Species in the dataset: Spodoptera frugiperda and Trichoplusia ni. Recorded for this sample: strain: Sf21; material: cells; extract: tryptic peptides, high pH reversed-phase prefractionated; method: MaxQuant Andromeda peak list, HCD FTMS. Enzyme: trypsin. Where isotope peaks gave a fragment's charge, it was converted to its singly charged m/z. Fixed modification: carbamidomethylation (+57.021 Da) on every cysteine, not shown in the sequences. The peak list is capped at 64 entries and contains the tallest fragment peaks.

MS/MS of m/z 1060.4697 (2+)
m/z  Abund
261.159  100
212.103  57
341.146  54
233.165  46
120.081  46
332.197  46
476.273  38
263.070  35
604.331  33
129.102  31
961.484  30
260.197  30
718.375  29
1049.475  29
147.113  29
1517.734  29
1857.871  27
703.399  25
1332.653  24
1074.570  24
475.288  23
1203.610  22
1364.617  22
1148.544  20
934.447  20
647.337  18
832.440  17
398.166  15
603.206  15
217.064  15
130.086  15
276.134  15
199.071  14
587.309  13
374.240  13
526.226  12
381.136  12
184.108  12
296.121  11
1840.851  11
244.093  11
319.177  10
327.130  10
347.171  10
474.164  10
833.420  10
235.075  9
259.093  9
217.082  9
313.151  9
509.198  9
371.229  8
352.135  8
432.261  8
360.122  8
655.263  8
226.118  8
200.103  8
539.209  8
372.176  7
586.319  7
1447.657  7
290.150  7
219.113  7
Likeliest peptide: M[Oxidation]DPNEGQEELEEVQSELK
Certainty: very strong
Monoisotopic mass: 2118.9263 Da | Precursor mass error: -0.7 ppm | Intensity explained: 49% | Bonds covered: 14 of 17 | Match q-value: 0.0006 | Residues whose order the peaks leave open: M1-D2, G6-Q7, S15-E16
Ion assignments:
mz,ion
129.102,y1-H2O
130.086,y1-NH3
147.113,y1
199.071,b2-CH4SO
235.075,a2
260.197,y2
263.070,b2
296.121,b3-CH4SO
327.130,internal DPN
341.146,internal PNE
360.122,b3
371.229,y3-H2O
372.176,internal EEL
398.166,internal PNEG
474.164,b4
476.273,y4
526.226,internal PNEGQ
539.209,b5-CH4SO
586.319,y5-H2O
587.309,y5-NH3
603.206,b5
604.331,y5
655.263,internal PNEGQE
703.399,y6
832.440,y7
961.484,y8
1074.570,y9
1203.610,y10
1332.653,y11
1517.734,y13
1840.851,y16-NH3
1857.871,y16